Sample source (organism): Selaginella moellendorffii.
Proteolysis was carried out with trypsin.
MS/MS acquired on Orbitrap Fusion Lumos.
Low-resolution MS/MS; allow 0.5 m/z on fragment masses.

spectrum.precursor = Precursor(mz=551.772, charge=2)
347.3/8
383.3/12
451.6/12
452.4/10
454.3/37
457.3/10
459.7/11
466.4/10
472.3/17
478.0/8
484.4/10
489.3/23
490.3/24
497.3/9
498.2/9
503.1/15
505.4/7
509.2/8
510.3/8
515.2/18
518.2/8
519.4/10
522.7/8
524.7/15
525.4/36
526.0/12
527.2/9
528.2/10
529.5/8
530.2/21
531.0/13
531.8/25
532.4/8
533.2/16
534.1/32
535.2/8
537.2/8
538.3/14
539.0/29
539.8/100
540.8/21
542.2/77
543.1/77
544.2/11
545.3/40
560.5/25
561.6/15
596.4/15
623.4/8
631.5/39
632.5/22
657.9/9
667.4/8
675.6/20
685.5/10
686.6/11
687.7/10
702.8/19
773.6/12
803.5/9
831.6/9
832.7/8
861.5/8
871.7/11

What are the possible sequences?
EAEAAAAAAAEK (very high)

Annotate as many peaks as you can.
{"y3": 347.3, "b4-H2O": 383.3, "b5-H2O": 454.3, "b5": 472.3, "y5": 489.3, "b6-H2O": 525.4, "y6": 560.5, "b7-H2O": 596.4, "y7": 631.5, "b8-H2O": 667.4, "b8 or y8-NH3": 685.5, "y9": 773.6}

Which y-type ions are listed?
y3, y5, y6, y7 and y9.

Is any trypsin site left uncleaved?
It has none.

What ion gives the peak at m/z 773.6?
What appears at m/z 773.6 is y9, namely the last 9 residues (AAAAAAAEK), charge 1+.